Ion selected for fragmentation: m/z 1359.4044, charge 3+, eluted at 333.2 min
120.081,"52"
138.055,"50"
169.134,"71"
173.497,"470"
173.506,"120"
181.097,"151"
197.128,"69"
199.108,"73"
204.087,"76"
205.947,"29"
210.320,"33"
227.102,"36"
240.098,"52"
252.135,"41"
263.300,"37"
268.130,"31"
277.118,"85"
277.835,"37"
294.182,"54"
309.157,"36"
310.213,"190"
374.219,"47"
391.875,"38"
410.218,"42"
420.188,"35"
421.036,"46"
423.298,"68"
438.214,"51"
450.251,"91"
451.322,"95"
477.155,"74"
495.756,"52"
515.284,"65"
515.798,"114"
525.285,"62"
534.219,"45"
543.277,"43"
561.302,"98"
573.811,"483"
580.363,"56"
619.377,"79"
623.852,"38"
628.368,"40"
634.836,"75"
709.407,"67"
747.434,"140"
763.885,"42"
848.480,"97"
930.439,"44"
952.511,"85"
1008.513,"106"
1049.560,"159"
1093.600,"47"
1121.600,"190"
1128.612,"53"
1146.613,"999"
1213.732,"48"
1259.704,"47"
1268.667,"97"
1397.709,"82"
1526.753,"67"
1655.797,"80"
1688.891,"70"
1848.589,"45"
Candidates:
1. (+304.21)-GGSLQTC(+57.02)IFEEQPTLPVLLPTSSGLPPGWEEK(+304.21) | very likely
Molecular formula: C172[13C]14H293N39[15N]4O56S | Mass error: +10.8 ppm | Protein: E3 ubiquitin-protein ligase NEDD4 (Nedd4, P46935)
Peak annotations: y7 = 1146.613 | y7++ = 573.811 | b8 = 1121.600 | internal LPV = 310.213 | y6 = 1049.560 | internal PT-H2O = 181.097 | b5 = 747.434 | b7 = 1008.513 | b9 = 1268.667 | b6 = 848.480 | y1 = 451.322 | internal FE = 277.118 | y5 = 952.511 | b10 = 1397.709 | b4 = 619.377 | internal PT = 199.108 | internal PV-CO = 169.134 | y13 = 1688.891 | internal PV = 197.128 | internal LPVL = 423.298 | b11 = 1526.753 | y3 = 709.407 | y6++ = 525.285 | y2 = 580.363 | y7-H2O = 1128.612 | imm(F) = 120.081 | internal PPGW = 438.214 | a8 = 1093.600 | y8 = 1259.704 | internal FEEQ = 534.219 | internal PTSSGL = 543.277 | internal PPG = 252.135

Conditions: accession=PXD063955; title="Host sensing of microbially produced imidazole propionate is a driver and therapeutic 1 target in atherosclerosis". Organism: Mus musculus. Proteins were subjected to digestion with trypsin. MS2 spectra: HCD, acquired on Orbitrap Fusion.